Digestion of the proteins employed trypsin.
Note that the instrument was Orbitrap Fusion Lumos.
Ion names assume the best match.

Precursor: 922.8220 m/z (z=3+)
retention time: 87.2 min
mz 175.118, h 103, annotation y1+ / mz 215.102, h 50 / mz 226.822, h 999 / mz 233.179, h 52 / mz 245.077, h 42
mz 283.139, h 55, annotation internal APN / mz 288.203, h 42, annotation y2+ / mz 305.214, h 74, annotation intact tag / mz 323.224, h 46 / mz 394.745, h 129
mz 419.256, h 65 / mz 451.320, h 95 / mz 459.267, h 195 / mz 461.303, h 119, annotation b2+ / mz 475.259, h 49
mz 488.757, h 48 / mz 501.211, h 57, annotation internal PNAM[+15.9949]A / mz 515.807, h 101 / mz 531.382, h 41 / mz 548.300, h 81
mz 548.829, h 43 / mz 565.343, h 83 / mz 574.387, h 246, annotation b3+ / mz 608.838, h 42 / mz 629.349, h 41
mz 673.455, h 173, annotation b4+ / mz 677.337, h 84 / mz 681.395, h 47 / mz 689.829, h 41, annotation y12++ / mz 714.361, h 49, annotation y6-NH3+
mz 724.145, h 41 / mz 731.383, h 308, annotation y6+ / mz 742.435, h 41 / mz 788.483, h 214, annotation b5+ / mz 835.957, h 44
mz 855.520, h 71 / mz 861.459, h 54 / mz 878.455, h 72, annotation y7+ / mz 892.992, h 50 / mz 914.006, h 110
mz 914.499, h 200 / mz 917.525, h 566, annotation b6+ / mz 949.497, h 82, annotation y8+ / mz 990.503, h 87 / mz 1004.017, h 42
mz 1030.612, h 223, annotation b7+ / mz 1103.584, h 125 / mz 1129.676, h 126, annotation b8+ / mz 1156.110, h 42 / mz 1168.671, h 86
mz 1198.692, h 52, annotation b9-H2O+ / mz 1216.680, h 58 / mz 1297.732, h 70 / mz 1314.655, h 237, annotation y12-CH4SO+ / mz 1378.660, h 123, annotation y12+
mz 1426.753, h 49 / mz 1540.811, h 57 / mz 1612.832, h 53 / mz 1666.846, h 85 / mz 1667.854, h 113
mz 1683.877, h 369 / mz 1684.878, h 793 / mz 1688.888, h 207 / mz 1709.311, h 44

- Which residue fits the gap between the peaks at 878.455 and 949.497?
  For a gap of 71.042, the match is alanine (A), with residue mass 71.037.

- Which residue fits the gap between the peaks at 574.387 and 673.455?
  The step is 99.068; valine (V) has residue mass 99.068 and matches it.

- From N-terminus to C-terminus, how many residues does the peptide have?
  A total of 23 residues.

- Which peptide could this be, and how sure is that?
  [+304.2071]-GVIVDELVSTAPNAM[+15.9949]AFPSMQIR (confidence 99%)

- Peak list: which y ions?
  y1, y2, y6, y7, y8 and y12.

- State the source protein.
  ABC-type transport system involved in gliding motility (gldG, Q6MP41), residues 375 to 397.

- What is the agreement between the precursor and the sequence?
  +0.9 ppm, based on a calculated m/z of 922.8212.